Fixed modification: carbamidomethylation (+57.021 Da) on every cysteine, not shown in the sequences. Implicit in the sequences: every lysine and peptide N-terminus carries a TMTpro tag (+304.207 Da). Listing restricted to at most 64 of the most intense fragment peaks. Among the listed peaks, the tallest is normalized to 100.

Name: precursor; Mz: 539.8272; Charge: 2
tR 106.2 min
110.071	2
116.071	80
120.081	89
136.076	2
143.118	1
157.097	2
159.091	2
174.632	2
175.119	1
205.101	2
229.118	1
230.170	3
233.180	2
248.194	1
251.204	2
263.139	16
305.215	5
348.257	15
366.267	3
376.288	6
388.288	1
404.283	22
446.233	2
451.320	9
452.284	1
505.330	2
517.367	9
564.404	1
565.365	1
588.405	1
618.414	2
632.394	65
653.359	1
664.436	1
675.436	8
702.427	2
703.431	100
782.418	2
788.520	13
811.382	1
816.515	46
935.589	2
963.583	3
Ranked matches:
1. VLDALFP (0.98)
PTMs: only the fixed ones; Monoisotopic mass: 1077.6395 Da; Explained intensity: 87%; Peptide ends: one end was not made by the enzyme
Peak annotations:
116.071 y_1
120.081 Imm-F
229.118 LD internal
263.139 y_2
305.215 whole tag
376.288 a_1
404.283 b_1
517.367 b_2
632.394 b_3
675.436 a_4
703.431 b_4
788.520 a_5
816.515 b_5
935.589 a_6
963.583 b_6

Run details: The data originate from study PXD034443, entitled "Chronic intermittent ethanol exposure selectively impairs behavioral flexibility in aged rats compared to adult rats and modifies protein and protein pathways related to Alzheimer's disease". This sample is of Rattus norvegicus origin. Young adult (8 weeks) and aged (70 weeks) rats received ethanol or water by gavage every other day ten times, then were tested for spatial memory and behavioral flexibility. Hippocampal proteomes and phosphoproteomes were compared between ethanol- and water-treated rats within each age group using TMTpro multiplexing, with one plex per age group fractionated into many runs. Sample conditions: material: hippocampus; time: young adult (8 weeks old at start); tmt mix: ethanol gavage and water gavage rats; fraction: 12. The protease used was trypsin. The measurements were made on Q Exactive HF.